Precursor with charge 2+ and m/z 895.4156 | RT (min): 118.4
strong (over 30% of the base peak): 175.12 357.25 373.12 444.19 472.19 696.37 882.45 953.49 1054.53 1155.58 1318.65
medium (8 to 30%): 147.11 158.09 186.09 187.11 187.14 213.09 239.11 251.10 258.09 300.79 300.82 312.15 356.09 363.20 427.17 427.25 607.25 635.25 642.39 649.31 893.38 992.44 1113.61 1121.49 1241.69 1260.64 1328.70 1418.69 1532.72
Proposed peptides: {"C[Carbamidomethyl]PDVYTTAWAYVSTR": 0.99}
Modifications: carbamidomethylation on C1 | Monoisotopic mass: 1788.8141 Da | Error: +1.4 ppm | Backbone bonds with an ion: 10 of 14 | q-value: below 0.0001 | Source protein: Peroxisomal acyl-coenzyme A oxidase 2 (Acox2, P97562) | Organism: Rattus norvegicus | Observed mass: 1788.817 Da
Explained peaks: {"175.12": "y_1", "363.20": "y_3", "696.37": "y_6", "882.45": "y_7", "953.49": "y_8", "1054.53": "y_9", "1155.58": "y_10", "1318.65": "y_11", "258.09": "b_2", "373.12": "b_3", "472.19": "b_4", "635.25": "b_5", "158.09": "y_1-NH3", "444.19": "a_4", "607.25": "a_5", "187.11": "internal-VS", "213.09": "internal-PD", "312.15": "internal-PDV"}

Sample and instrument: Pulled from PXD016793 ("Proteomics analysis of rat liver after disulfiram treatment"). The sample originates from Rattus norvegicus. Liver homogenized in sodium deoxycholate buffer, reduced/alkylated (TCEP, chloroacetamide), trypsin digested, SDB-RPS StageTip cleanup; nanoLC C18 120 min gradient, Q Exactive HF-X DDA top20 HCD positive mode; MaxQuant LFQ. Conditions of this sample: strain: Sprague-Dawley; material: liver; treatment: disulfiram; dose: 100 mg/kg body weight; medium: standard diet; time: 12 weeks. Digestion was done with trypsin. The peptide ions were fragmented by HCD.